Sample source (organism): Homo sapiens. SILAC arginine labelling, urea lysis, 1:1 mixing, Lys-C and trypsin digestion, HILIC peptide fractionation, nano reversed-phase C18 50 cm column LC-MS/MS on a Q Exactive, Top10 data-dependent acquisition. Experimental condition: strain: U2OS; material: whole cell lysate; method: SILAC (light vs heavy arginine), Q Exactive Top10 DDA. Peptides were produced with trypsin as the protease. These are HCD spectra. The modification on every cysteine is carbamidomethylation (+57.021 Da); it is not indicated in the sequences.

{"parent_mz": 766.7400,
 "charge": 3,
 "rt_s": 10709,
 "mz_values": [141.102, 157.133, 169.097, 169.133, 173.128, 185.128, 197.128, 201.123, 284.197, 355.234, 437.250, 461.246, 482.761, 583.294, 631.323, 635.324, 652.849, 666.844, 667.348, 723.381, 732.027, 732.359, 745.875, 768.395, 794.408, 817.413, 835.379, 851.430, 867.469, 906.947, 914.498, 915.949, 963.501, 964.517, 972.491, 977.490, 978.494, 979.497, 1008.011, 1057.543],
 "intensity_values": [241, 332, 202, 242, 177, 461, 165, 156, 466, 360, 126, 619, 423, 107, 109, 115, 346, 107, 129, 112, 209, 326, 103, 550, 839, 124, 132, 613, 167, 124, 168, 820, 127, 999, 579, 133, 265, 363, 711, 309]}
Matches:
1. AIVAIENPADVSVISSRN[Deamidated]TGQR, moderate
2. AIVAIENPADVSVISSRNTGQ[Deamidated]R, very low
What each peak is for the leading candidate:
m/z 794.408: y15 2+
m/z 915.949: y17 2+
m/z 1008.011: y19 2+
m/z 461.246: y4
m/z 851.430: y16 2+
m/z 972.491: y18 2+
m/z 284.197: b3
m/z 185.128: b2
m/z 355.234: b4
m/z 652.849: y12 2+
m/z 157.133: a2
m/z 1057.543: y20 2+
m/z 141.102: internal PA-CO
m/z 169.097: internal PA
m/z 173.128: internal IS-CO
m/z 201.123: internal IS
m/z 977.490: b10-NH3
m/z 906.947: y17-H2O 2+
m/z 745.875: y14 2+